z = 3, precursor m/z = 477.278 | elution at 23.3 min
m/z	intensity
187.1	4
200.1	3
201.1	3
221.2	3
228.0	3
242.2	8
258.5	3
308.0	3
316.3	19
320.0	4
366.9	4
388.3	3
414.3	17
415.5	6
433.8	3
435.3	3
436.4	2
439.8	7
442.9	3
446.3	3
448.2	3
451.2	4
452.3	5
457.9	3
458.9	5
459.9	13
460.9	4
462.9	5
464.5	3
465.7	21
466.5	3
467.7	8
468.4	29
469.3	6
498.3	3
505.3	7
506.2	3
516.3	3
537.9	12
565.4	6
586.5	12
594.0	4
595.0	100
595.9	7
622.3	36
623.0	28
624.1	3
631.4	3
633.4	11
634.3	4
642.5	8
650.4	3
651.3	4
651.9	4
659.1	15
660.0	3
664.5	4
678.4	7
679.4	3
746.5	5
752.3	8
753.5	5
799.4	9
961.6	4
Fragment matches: y3 at 388.3, y4 at 516.3, y5 at 631.4, y5++ at 316.3, y6 at 746.5, y8 at 961.6, y9++ at 537.9, y10++ at 595.0, y11++ at 659.1, b2 at 242.2, b7 at 799.4, b8++ at 457.9, b11++ at 642.5, b4-NH3 at 452.3, b11-H2O++ at 633.4
Sequences that fit:
* LKNLSQDDKLQK	99%
Elemental formula: C61H108N18O21
Explained intensity: 39%
Bond coverage: 9 of 11
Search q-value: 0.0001
Residues whose order the peaks leave open: S5-Q6, L10-Q11

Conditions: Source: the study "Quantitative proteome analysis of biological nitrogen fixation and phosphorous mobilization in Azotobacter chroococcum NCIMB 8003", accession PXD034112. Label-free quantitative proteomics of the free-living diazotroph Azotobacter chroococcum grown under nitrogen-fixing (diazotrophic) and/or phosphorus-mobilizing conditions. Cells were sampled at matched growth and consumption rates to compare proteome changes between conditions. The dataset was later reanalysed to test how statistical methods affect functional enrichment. The sample: organism: Azotobacter chroococcum; strain: NCIMB 8003; material: cells. The digest was prepared with trypsin. The instrument in this experiment was Orbitrap Fusion; ions were fragmented by CID. Fragment m/z values are accurate only to about 0.5.